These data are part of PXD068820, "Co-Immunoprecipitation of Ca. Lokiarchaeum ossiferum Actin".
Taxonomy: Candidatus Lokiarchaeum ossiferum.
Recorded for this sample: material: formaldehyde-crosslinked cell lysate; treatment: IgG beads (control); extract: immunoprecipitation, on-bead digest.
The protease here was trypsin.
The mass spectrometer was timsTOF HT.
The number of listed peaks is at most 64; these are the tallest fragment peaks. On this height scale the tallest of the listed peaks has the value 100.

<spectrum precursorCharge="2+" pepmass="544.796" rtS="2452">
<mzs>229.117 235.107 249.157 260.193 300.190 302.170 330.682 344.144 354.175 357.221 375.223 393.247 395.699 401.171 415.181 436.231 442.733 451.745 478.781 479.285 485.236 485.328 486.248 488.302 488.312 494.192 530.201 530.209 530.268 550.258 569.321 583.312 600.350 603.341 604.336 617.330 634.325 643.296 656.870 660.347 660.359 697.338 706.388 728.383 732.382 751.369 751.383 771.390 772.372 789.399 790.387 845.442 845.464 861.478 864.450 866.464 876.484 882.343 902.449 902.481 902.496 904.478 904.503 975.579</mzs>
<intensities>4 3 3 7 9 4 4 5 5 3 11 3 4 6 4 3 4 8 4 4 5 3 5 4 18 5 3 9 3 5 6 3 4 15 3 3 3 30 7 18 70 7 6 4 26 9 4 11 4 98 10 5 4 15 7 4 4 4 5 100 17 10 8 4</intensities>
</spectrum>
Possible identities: {"SVLEGDLDLK": "very strong"}
Mods: none; Elemental formula: C47H81N11O18; Theoretical neutral mass: 1087.5761 Da; Intensity explained: 55%; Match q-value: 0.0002; Taxon: Candidatus Lokiarchaeum; Residues whose order the peaks leave open: S1-V2, L9-K10
Labelled peaks:
- 229.12: internal DL
- 260.19: y(2)
- 300.19: b(3)
- 302.17: y(5)++
- 330.68: y(6)++
- 344.14: internal DLD
- 375.22: y(3)
- 415.18: internal LEGD
- 442.73: y(8)-H2O++
- 451.75: y(8)++
- 486.25: b(5)
- 488.31: y(4)
- 603.34: y(5)
- 660.36: y(6)
- 771.39: y(7)-H2O
- 772.37: y(7)-NH3
- 789.40: y(7)
- 902.48: y(8)